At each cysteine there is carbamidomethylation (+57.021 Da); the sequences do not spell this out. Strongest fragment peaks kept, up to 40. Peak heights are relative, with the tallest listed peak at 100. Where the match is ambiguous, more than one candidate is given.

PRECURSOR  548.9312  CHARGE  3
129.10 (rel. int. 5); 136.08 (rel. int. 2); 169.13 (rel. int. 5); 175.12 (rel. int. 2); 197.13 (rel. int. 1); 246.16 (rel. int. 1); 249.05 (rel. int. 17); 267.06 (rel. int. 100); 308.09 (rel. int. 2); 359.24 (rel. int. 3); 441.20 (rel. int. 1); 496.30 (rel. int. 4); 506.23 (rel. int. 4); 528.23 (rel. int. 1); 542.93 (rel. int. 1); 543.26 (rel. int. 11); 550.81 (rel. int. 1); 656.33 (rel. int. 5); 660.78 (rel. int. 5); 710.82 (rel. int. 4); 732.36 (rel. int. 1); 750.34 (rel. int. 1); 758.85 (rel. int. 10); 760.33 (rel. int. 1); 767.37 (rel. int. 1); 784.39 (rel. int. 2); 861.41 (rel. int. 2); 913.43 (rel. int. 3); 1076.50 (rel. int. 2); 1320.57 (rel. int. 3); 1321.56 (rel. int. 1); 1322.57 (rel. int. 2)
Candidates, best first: {"KPVDEYEQCHLAR": "confident, 99%"}
Modified residues: only the fixed ones; Formula: C70H109N21O23S; Theoretical neutral mass: 1643.7726 Da; Precursor mass error: -0.5 ppm; Bonds covered: 10 of 12; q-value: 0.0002; Precursor neutral mass: 1643.772 Da; Order not fixed by the main ion series: P2-V3, D4-E5
Ion assignments: 136.08: immonium Y; 175.12: y1; 246.16: y2; 359.24: y3; 496.30: y4; 506.23: y12+++; 542.93: precursor-H2O+++; 543.26: precursor-NH3+++; 656.33: y5; 660.78: y10++; 732.36: b6; 750.34: y12-NH3++; 758.85: y12++; 767.37: y6-NH3; 784.39: y6; 861.41: b7; 913.43: y7; 1076.50: y8; 1320.57: y10

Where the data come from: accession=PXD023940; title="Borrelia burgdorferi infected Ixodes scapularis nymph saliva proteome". Conditions of this sample: organism: Ixodes scapularis; material: saliva. enzyme=trypsin. The spectra were recorded on Q Exactive.